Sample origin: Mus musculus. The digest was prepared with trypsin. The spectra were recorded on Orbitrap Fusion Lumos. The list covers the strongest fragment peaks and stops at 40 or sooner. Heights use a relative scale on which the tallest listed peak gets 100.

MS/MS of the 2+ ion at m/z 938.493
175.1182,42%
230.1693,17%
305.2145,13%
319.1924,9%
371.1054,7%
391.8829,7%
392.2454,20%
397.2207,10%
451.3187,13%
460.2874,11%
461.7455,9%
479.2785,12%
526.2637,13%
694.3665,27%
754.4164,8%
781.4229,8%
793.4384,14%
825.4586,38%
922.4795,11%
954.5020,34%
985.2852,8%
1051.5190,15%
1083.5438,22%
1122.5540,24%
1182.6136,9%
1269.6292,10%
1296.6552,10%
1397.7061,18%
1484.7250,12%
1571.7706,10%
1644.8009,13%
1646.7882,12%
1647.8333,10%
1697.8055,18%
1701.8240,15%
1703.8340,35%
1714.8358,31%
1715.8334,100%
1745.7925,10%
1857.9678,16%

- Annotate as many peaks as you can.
  y1 +R at 175.1182; y4 +TLA at 460.2874; y6 +FF at 754.4164; y7 +A at 825.4586; y8 +E at 954.5020; y9 +E at 1083.5438; y10 +V at 1182.6136; y11 +N at 1296.6552; y12 +T at 1397.7061; y13 +S at 1484.7250; b1 +[TMTpro]-S at 392.2454; b2 +S at 479.2785; b4 +TN at 694.3665; b5 +V at 793.4384; b6 +E at 922.4795; b7 +E at 1051.5190; b8 +A at 1122.5540; b9 +F at 1269.6292; tag ion at 305.2145

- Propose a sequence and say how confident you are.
    [TMTpro]-SSTNVEEAFFTLAR (prob. 99%)

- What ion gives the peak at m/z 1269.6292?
  m/z: 1269.6292 | Ion: b9 | Description: the first 9 residues (SSTNVEEAF), charge 1+